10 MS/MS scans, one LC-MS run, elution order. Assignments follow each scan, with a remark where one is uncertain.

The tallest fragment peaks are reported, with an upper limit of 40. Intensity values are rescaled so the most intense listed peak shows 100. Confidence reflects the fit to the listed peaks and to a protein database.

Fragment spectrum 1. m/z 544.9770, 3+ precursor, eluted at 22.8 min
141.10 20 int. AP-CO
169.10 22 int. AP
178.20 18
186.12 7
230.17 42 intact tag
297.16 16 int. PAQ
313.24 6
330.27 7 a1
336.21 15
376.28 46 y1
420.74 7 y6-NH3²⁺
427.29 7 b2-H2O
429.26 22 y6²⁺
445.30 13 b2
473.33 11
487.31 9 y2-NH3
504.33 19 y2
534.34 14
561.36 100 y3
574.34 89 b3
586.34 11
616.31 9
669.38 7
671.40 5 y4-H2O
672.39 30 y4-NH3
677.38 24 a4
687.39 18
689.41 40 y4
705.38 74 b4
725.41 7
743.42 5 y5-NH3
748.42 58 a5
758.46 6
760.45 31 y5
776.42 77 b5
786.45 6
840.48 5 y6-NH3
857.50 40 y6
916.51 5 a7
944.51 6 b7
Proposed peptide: (tmt)-KSEMAPAQGQK(tmt) (0.55); alternatively K(tmt)SEMAPAQGQK(tmt) (0.45)
Too few site-determining ions to place the modification firmly.
Source protein: Ribosome-binding protein 1 (Rrbp1, Q99PL5) | Neutral mass: 1631.909 Da

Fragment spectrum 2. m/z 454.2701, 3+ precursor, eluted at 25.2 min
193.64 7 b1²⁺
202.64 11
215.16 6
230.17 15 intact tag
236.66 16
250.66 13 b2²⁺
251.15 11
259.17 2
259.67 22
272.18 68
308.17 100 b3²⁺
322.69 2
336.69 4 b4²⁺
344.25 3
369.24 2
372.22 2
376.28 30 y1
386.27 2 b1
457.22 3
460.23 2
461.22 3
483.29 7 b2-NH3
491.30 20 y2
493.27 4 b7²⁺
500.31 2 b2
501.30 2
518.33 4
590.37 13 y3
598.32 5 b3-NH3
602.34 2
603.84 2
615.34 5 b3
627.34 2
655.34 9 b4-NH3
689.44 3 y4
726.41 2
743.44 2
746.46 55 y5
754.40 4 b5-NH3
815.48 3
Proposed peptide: (tmt)-RNN(deam)GVVDK(tmt) (0.98)
Chemical formula: C52[13C]8H103N15[15N]2O18 | Bonds covered: 7 of 7 | Source protein: Bifunctional purine biosynthesis protein ATIC (Atic, Q9CWJ9) | Neutral mass: 1359.788 Da

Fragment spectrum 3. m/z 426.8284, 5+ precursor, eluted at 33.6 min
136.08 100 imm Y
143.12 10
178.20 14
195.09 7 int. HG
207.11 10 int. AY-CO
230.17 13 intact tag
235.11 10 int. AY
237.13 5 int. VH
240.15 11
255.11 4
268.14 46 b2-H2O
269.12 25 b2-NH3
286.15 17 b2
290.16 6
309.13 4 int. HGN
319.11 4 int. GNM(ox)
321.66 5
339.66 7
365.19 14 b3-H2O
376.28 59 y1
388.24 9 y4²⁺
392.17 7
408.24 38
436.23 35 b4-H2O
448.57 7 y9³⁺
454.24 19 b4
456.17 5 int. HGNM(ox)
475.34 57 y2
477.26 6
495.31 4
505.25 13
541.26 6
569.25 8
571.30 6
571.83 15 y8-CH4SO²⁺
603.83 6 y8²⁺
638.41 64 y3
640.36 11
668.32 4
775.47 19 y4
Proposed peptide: ERPAYAVHGNM(ox)LHYVK(tmt) (0.99)
Chemical formula: C93[13C]4H149N26[15N]O25S | Bonds covered: 8 of 15 | Source protein: Coatomer subunit alpha (Copa, Q8CIE6) | Neutral mass: 2129.106 Da

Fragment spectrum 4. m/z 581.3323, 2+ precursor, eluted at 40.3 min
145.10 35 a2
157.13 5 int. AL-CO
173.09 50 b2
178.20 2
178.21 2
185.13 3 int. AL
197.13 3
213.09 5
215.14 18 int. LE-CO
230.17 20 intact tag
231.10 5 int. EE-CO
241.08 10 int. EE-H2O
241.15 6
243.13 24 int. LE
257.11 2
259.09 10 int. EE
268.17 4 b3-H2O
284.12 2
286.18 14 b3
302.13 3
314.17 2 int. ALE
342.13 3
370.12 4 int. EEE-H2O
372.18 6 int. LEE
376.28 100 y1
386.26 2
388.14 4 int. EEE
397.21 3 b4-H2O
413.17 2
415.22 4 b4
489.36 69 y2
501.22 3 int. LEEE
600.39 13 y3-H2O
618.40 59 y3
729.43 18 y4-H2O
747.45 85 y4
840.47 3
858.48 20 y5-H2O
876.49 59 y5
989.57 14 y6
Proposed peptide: TALEEEIK(tmt) (0.99)
Chemical formula: C48[13C]4H89N10[15N]O18 | Bonds covered: 6 of 7 | Source protein: Ras GTPase-activating-like protein IQGAP2 (Iqgap2, Q3UQ44) | Neutral mass: 1160.650 Da

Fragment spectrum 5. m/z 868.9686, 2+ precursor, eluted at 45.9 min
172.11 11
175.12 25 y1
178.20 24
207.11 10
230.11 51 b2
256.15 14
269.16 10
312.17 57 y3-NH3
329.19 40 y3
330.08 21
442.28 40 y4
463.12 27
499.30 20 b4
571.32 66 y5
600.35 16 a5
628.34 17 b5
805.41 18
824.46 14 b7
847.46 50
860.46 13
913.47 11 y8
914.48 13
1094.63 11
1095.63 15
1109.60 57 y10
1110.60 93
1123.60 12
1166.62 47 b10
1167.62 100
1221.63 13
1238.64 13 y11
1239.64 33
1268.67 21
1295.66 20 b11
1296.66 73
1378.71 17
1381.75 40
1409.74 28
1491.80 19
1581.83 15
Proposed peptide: TQLREPVLNDELPGR (0.99)
Chemical formula: C74H125N23O25 | Bonds covered: 8 of 14 | Source protein: Flavin-containing monooxygenase 1 (Fmo1, P50285) | Neutral mass: 1735.923 Da

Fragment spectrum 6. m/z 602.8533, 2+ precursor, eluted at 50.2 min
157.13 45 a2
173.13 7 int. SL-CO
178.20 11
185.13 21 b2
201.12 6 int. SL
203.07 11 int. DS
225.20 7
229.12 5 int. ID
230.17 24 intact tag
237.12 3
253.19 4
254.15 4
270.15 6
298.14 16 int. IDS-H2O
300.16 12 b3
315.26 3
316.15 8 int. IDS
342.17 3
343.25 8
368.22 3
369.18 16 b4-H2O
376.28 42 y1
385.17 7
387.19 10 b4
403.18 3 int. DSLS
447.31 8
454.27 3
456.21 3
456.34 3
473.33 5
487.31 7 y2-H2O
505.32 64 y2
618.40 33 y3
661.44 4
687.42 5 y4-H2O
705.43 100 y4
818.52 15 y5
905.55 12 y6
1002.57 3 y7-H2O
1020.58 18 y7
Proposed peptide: AIDSLSIEK(tmt) (0.99)
Chemical formula: C50[13C]4H94N11[15N]O18 | Bonds covered: 7 of 8 | Source protein: Sarcosine dehydrogenase, mitochondrial (Sardh, Q99LB7) | Neutral mass: 1203.692 Da

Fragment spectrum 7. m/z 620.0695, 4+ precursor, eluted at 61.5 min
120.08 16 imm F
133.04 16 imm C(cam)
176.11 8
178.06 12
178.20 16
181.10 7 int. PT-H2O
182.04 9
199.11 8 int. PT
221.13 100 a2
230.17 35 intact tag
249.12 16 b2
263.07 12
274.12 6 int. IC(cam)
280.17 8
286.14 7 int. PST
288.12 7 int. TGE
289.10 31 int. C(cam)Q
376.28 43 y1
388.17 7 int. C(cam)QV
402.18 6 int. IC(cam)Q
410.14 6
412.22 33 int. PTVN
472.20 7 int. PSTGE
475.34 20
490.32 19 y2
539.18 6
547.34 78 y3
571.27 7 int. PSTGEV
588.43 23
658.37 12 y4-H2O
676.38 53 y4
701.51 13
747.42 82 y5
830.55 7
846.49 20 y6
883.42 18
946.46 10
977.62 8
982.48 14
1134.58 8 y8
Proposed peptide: TFPTVNPSTGEVIC(cam)QVAEGNK(tmt) (0.90)
Chemical formula: C104[13C]4H174N27[15N]O36S | Bonds covered: 8 of 20 | Source protein: Aldehyde dehydrogenase, mitochondrial (Aldh2, P47738) | Neutral mass: 2476.249 Da

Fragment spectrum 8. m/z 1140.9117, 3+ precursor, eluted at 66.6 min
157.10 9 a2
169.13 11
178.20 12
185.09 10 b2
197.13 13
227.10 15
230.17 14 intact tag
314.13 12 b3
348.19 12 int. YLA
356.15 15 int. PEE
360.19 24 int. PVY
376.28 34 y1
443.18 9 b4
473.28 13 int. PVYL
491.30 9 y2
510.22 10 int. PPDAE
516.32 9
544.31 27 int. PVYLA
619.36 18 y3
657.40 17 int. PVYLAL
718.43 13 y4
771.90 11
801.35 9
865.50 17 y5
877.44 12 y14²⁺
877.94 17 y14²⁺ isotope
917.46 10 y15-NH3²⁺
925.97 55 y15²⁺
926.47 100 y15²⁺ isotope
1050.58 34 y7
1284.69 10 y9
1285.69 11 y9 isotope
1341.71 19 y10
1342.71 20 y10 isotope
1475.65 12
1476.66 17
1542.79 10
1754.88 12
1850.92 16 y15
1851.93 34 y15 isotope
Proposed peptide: SPEEGAETPVYLALLPPDAEGPHGQFVQDK(tmt) (0.90)
Chemical formula: C151[13C]4H235N36[15N]O50 | Bonds covered: 13 of 29 | Neutral mass: 3419.713 Da

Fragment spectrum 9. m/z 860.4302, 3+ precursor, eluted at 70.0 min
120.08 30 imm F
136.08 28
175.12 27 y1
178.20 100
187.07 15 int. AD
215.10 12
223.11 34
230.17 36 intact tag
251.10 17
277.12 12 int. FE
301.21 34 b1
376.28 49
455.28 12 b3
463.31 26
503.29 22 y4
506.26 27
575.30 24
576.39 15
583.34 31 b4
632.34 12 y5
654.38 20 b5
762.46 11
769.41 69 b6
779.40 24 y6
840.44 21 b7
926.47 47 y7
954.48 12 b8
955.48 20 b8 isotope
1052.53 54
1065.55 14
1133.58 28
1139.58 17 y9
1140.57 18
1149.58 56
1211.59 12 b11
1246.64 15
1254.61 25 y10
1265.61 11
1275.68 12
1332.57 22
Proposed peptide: (tmt)-APGQADANGEALDNVFFESLQR isolated at M+1 (0.99)
Chemical formula: C109[13C]4H173N30[15N]O38 | Bonds covered: 15 of 21 | Source protein: Protein PML (Pml, Q60953) | Neutral mass: 2578.269 Da (M+1 peak)

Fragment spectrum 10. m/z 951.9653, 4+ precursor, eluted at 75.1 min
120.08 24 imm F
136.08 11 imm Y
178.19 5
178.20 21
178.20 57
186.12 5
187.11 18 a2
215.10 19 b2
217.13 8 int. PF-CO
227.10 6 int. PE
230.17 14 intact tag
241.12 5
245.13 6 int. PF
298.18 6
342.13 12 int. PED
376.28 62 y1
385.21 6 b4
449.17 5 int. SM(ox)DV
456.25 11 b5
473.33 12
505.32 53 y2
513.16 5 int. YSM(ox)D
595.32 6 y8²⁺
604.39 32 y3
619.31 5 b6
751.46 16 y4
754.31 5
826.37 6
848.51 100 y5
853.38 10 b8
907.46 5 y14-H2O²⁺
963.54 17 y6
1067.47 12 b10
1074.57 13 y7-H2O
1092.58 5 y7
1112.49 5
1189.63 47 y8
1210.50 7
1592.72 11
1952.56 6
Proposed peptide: DVLGAYSM(ox)DVITSTSFGVNVDSLNNPEDPFVEK(tmt) (0.90)
Chemical formula: C164[13C]4H259N38[15N]O59S | Bonds covered: 14 of 32 | Source protein: Cytochrome P450 3A11 (Cyp3a11, Q64459) | Neutral mass: 3803.832 Da

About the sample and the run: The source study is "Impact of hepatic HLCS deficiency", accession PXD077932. Sample origin: Mus musculus. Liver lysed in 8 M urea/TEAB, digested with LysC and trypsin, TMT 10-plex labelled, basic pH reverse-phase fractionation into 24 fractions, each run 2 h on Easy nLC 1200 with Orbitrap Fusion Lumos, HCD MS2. Experimental condition: run type: fraction series; material: liver; genotype: Hlcs floxed; time: 24 h fasted; tmt mix: eGFP-injected control and iCre-injected Hlcs liver knockout; fraction: 16. The peptides come from proteins digested with trypsin. Fragmentation was carried out by HCD, with Orbitrap Fusion Lumos as the instrument.